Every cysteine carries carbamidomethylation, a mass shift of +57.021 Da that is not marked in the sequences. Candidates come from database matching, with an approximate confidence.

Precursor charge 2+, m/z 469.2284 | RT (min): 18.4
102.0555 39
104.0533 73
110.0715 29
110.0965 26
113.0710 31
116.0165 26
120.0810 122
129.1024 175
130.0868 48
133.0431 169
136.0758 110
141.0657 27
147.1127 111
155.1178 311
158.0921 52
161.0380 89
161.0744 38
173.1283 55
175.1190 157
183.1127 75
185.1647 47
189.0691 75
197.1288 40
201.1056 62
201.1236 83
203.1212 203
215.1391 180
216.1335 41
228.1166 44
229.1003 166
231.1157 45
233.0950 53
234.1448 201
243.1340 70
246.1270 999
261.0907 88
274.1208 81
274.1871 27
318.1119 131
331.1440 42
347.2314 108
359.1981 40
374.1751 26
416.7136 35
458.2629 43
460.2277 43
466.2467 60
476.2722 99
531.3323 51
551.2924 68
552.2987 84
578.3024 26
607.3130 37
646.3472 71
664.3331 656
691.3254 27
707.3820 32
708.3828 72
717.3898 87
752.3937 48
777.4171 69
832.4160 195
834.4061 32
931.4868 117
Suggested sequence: CIGMELSK
Assignment confidence: 99%
PTMs: only the fixed ones | Calculated mass: 936.4409 Da | Mass error: +1.5 ppm | Backbone bonds with an ion: 7 of 7 | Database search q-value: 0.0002 | Source protein: Oxysterol-binding protein-related protein 1 (Osbpl1a, Q91XL9) | Taxon: Mus musculus | Residues whose order the peaks leave open: none
Identified fragments: 147.1127: y1 +K, 234.1448: y2 +S, 347.2314: y3 +L, 476.2722: y4 +E, 607.3130: y5 +M, 664.3331: y6 +G, 777.4171: y7 +I, 274.1208: b2 +CI, 331.1440: b3 +G, 129.1024: y1-H2O, 130.0868: y1-NH3, 216.1335: y2-H2O, 458.2629: y4-H2O, 133.0431: a1, 246.1270: a2, 460.2277: prec-H2O++, 161.0744: int(GM-CO), 173.1283: int(LS-CO), 183.1127: int(LS-H2O), 189.0691: int(GM), 201.1236: int(LS), 215.1391: int(EL-CO), 233.0950: int(ME-CO), 243.1340: int(EL), 261.0907: int(ME), 318.1119: int(GME), 374.1751: int(MEL), 102.0555: imm E, 104.0533: imm M

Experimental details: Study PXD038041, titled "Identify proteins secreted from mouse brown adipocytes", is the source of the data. Source species: Mus musculus. Conditions of this sample: strain: immortalized brown preadipocytes; material: conditioned medium of differentiated brown adipocytes; medium: serum-free medium, 24 h; extract: 3-kDa concentrated secreted proteins, in-gel tryptic digest. For digestion, trypsin was used. Measured on Q Exactive.